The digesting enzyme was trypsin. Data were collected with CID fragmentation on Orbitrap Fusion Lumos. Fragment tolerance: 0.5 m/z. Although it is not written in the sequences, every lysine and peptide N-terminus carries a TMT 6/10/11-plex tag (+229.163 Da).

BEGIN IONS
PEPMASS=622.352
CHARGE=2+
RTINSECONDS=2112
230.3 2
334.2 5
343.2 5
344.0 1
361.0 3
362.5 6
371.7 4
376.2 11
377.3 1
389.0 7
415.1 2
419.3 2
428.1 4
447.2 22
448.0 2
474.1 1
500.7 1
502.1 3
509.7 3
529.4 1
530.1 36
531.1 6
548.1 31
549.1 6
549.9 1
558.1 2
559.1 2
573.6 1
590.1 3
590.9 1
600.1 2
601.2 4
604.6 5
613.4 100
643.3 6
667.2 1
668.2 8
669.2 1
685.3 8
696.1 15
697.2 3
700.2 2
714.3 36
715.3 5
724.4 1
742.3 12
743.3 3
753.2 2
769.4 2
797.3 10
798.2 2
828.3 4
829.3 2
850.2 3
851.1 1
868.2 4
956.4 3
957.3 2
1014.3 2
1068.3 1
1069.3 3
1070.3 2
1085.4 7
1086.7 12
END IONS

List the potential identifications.
GGADIGQQIR [99%]

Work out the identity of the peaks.
mz,ion
502.1,a4
530.1,b4
531.1,b4 iso1
601.2,y5
613.4,precursor-H2O^2
643.3,b5
700.2,b6
714.3,y6
715.3,y6 iso1
828.3,b7
829.3,b7 iso1
956.4,b8
957.3,b8 iso1